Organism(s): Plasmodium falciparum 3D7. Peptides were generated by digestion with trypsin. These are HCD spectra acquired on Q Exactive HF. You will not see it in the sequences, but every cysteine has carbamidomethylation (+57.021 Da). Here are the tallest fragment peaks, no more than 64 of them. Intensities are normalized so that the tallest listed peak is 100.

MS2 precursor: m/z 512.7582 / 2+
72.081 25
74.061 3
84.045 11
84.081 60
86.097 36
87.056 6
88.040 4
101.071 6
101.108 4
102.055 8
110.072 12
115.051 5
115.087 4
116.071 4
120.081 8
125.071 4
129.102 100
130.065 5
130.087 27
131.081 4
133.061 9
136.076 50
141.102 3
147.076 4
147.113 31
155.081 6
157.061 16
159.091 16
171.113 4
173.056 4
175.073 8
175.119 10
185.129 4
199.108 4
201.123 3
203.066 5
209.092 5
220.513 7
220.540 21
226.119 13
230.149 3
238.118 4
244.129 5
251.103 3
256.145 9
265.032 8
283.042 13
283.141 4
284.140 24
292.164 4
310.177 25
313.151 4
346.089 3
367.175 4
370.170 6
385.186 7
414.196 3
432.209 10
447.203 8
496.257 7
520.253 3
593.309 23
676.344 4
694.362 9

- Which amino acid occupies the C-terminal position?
  That is lysine (K).

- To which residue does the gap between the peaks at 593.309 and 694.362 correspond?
  The observed gap, 101.053, agrees with the residue mass of threonine (T), 101.048.

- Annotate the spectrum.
  imm(T): 74.061
imm(K-NH3): 84.081
imm(D): 88.040
imm(K): 101.108
y1-H2O+: 129.102
y1-NH3+: 130.087
imm(Y): 136.076
y1+: 147.113
imm(W): 159.091
a2+: 175.073
b2+: 203.066
y2-H2O+: 292.164
y2+: 310.177
b3-H2O+: 313.151
int TPW-H2O: 367.175
int TPW: 385.186
b4-H2O+: 414.196
b4+: 432.209
int PWY: 447.203
y3+: 496.257
y4+: 593.309
y5-H2O+: 676.344
y5+: 694.362

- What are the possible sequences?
  * SDKTPWYK [99%]

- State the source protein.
  Elongation factor 1-alpha (PF3D7_1357000, Q8I0P6), residues 203 to 210.